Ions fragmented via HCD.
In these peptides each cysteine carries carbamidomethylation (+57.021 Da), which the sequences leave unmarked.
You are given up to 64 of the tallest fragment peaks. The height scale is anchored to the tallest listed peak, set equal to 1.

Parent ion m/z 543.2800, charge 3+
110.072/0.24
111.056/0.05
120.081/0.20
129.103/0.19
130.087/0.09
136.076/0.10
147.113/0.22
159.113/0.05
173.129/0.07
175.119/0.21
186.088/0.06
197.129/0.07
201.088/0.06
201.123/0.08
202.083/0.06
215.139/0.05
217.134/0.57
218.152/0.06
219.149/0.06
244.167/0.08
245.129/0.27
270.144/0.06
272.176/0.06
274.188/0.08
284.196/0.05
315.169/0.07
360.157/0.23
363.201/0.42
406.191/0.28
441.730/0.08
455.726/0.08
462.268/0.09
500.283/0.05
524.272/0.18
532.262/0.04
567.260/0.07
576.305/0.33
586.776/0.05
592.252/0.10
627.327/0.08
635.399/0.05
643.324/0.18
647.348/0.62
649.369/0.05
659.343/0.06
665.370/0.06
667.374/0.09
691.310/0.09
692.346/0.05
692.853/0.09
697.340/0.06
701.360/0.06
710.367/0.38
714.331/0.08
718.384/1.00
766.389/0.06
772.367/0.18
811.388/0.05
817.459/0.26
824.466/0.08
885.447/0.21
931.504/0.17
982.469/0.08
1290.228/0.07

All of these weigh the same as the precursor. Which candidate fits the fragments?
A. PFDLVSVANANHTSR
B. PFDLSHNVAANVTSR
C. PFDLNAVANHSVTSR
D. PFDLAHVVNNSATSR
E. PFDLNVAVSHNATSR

B: PFDLSHNVAANVTSR. Counting the matched b and y ions gives 6 for A, 15 for B, 6 for C, 5 for D and 6 for E.

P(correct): 0.99
Peak labels: 175.119 is y1, 363.201 is y3, 462.268 is y4, 576.305 is y5, 647.348 is y6, 718.384 is y7, 817.459 is y8, 931.504 is y9, 692.346 is y13 2+, 245.129 is b2, 360.157 is b3, 697.340 is b6, 811.388 is b7, 406.191 is b7 2+, 455.726 is b8 2+, 315.169 is y6-H2O 2+, 701.360 is y7-NH3, 217.134 is a2, 173.129 is internal-LS-CO, 186.088 is internal-AN, 201.123 is internal-LS, 110.072 is imm. H, 120.081 is imm. F